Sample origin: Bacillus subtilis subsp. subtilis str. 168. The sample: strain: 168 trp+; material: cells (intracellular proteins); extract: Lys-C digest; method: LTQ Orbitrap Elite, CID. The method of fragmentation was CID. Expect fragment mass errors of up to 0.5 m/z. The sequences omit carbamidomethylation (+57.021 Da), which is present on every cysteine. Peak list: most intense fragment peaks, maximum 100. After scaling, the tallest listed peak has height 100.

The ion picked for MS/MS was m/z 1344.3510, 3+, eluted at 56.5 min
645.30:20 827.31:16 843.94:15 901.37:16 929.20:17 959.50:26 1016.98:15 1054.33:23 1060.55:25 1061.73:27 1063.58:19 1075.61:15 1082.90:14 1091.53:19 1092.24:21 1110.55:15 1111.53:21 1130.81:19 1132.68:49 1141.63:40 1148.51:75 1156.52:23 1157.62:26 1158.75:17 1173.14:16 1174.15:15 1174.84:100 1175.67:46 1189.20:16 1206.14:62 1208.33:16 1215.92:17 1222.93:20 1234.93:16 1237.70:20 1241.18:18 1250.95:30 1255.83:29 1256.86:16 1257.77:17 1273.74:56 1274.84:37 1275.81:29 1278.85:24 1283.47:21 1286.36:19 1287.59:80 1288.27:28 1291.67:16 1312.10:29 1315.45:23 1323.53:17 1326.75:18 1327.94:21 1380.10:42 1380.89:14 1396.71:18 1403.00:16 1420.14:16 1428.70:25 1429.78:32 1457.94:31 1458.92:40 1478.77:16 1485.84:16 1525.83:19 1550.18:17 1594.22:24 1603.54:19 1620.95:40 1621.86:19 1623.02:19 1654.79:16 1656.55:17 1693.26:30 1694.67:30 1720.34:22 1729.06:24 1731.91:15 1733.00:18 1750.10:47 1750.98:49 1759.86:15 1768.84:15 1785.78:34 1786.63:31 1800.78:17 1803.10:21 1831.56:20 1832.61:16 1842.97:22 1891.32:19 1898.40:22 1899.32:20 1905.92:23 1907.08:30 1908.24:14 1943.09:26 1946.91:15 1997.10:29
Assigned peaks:
- 959.50: y9
- 1060.55: y10 +T
- 1174.84: y11 +N
- 1273.74: y12 +V
- 1457.94: y14 +IA
- 1620.95: y15 +Y
- 1750.10: y16 +E
- 1905.92: y18 +GV
- 1189.20: y22^2+
- 1525.83: b16
- 1654.79: b17 +E
- 1768.84: b18 +N
- 1997.10: b20 +EV
- 1063.58: b21^2+ +Q[+0.9840]
- 1092.24: b22^2+ +G
- 1141.63: b23^2+ +V
- 1206.14: b24^2+ +E
- 1287.59: b25^2+ +Y
- 1380.10: b27^2+ +IA
- 1785.78: b35^2+
- 1842.97: b36^2+ +N
- 1943.09: b38^2+ +LS
- 1255.83: y12-18
- 1733.00: y16-17
- 1278.85: b25-18^2+
- 1175.67: y11 isotope
- 1256.86: y12-18 isotope
- 1274.84: y12 isotope
- 1621.86: y15 isotope
- 1750.98: y16 isotope
- 1907.08: y18 isotope
Peptide: VIGVGGGGNNAVNRM[+15.9949]IENEVQ[+0.9840]GVEYIAVNTDAQALNLSK, 60%; or VIGVGGGGNNAVNRM[+15.9949]IENEVQGVEYIAVNTDAQALNLSK isolated at M+1, 10%; or VIGVGGGGNNAVNRM[+15.9949]IEN[+0.9840]EVQGVEYIAVNTDAQALNLSK, 10%
Observed mass: 4030.031 Da